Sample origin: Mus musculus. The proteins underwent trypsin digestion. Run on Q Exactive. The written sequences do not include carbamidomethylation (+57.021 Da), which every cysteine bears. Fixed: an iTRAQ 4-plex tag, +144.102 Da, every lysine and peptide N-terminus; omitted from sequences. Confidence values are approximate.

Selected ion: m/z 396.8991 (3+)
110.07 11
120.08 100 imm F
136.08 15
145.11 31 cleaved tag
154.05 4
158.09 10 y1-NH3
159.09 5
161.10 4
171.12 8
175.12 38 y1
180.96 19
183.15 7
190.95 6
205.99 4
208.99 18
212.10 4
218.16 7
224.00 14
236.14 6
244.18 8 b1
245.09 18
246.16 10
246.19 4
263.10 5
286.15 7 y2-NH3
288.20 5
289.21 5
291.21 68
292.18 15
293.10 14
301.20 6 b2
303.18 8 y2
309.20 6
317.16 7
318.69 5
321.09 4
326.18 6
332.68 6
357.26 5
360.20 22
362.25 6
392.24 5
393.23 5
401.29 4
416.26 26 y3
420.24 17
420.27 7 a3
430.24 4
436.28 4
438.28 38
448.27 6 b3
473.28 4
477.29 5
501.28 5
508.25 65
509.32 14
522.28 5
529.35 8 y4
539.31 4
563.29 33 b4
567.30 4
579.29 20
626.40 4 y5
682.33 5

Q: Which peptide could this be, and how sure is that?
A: {"VGFDPILQR": "almost certain"}

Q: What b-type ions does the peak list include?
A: b1, b2, b3 and b4.

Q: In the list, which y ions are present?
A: y1, y2, y3, y4 and y5.

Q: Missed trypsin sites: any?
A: Zero.

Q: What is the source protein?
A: Beta-1,4 N-acetylgalactosaminyltransferase 2 (B4galnt2, Q09199), residues 430 to 438.